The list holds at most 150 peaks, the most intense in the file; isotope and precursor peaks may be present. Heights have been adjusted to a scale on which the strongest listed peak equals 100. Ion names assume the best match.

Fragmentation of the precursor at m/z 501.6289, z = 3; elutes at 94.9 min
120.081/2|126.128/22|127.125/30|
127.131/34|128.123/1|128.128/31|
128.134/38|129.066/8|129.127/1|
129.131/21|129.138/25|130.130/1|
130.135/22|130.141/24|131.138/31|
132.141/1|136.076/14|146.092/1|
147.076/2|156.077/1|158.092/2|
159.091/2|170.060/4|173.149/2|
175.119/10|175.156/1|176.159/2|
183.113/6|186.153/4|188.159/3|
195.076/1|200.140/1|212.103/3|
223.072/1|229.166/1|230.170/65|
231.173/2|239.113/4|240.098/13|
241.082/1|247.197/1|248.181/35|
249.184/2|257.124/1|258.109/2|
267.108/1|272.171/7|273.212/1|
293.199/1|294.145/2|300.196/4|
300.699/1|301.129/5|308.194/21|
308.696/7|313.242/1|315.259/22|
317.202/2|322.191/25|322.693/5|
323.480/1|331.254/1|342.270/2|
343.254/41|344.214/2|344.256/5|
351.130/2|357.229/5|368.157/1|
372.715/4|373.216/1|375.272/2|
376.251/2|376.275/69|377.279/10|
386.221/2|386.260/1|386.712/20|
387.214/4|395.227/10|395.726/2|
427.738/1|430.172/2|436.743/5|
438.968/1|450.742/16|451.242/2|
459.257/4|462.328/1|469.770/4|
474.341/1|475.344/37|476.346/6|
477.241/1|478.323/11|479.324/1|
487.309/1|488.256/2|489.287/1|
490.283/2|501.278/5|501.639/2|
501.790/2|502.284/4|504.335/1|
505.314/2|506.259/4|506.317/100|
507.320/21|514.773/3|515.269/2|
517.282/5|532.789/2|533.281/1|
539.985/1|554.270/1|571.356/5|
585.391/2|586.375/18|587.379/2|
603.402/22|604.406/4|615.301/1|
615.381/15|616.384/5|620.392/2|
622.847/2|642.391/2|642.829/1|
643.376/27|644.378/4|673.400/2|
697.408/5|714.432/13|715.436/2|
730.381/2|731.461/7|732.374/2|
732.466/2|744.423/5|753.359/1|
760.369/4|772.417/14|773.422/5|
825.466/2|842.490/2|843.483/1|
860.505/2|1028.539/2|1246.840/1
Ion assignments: 376.275 is y1 +K(tmt) | 475.344 is y2 +V | 603.402 is y3 +Q | 731.461 is y4 +Q | 860.505 is y5 +E | 343.254 is b1 +(tmt)-I | 506.317 is b2 +Y | 643.376 is b3 +H | 322.191 is b3++ | 772.417 is b4 +E | 386.712 is b4++ | 450.742 is b5++ +Q | 1028.539 is b6 +Q | 514.773 is b6++ | 585.391 is y3-H2O | 586.375 is y3-NH3 | 714.432 is y4-NH3 | 842.490 is y5-H2O | 843.483 is y5-NH3 | 490.283 is y6-H2O++ | 506.259 is b6-NH3++ | 315.259 is a1 | 478.323 is a2 | 615.381 is a3 | 744.423 is a4 | 239.113 is int(HE-CO) | 240.098 is int(EQ-H2O) | 257.124 is int(QQ) | 258.109 is int(EQ) | 267.108 is int(HE) | 301.129 is int(YH) | 430.172 is int(YHE) | 136.076 is Y immonium | 230.170 is whole tag | 126.128 is reporter ion | 127.125 is reporter ion | 127.131 is reporter ion | 128.123 is reporter ion | 128.128 is reporter ion | 128.134 is reporter ion | 129.127 is reporter ion | 129.131 is reporter ion | 129.138 is reporter ion | 130.130 is reporter ion | 130.135 is reporter ion | 130.141 is reporter ion | 131.138 is reporter ion | 132.141 is reporter ion M+1 | 231.173 is whole tag M+1 | 322.693 is b3++ M+1 | 344.256 is b1 M+1 | 377.279 is y1 M+1 | 387.214 is b4++ M+1 | 451.242 is b5++ M+1 | 476.346 is y2 M+1 | 479.324 is a2 M+1 | 507.320 is b2 M+1 | 587.379 is y3-NH3 M+1 | 604.406 is y3 M+1 | 616.384 is a3 M+1 | 644.378 is b3 M+1 | 715.436 is y4-NH3 M+1 | 732.466 is y4 M+1 | 773.422 is b4 M+1
Peptide: (tmt)-IYHEQQVK(tmt)
Match probability: 99%
Modified residues: a TMT 6/10/11-plex tag on the N-terminus and a TMT 6/10/11-plex tag on K8
Elemental formula: C63[13C]8H113N15[15N]2O18
Theoretical neutral mass: 1501.8659 Da
Matched intensity: 78%
Cleavages seen: 7 of 7
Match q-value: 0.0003
Source protein: Telomere-associated protein RIF1 (RIF1, Q5UIP0)
Location: 2360-2367
Species: Homo sapiens
Observed mass: 1501.865 Da

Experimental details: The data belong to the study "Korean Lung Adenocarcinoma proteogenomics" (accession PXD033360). The sample derives from Homo sapiens. Experimental condition: material: lung tissue; clinical group: never-smoker lung adenocarcinoma without EGFR or ALK alteration; extract: tryptic peptides, high-pH reversed-phase fraction, global proteome; fraction: 22. The proteins were cleaved with trypsin. Setup: Q Exactive, HCD.